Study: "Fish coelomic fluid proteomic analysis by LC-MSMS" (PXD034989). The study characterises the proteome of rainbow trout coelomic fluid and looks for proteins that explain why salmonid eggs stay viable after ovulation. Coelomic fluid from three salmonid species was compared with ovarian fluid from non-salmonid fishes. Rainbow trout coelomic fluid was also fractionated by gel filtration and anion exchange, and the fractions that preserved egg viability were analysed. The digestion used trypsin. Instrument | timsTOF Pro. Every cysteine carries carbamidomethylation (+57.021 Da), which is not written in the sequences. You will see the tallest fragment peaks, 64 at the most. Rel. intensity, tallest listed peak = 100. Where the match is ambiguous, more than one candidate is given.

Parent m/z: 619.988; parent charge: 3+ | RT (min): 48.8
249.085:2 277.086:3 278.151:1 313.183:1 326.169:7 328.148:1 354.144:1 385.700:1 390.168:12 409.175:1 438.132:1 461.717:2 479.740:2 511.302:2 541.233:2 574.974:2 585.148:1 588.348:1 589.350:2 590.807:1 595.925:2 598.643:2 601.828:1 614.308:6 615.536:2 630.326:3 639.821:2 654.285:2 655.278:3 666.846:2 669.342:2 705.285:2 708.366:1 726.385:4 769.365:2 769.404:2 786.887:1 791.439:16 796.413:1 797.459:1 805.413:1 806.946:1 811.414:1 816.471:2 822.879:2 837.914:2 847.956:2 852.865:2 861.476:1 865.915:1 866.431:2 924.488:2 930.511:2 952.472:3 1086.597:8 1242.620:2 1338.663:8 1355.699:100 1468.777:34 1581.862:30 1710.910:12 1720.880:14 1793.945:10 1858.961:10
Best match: M(+15.99)ELLPGDRDNLAIQTR
Est. probability: 0.90
Modifications: oxidation on M1
Theoretical neutral mass: 1856.9414 Da
Intensity explained: 70%
Measured neutral mass: 1856.942 Da
Residues the ladder does not order: P5-D7, D9-L11, A12-R16
Peak identities: y5 588.348, y8 +DNL 930.511, y9 +R 1086.597, y12 +PGD 1355.699, y13 +L 1468.777, y14 +L 1581.862, y14^2+ 791.439, y15 +E 1710.910, b2 +M(+15.99)E 277.086, b3 +L 390.168, y7-H2O 797.459, y12-NH3 1338.663, y12-H2O^2+ 669.342, y13-NH3^2+ 726.385, b3-CH4SO 326.169, prec-NH3^3+ 614.308, int(PGDRD) 541.233, int(PGDRDN) 655.278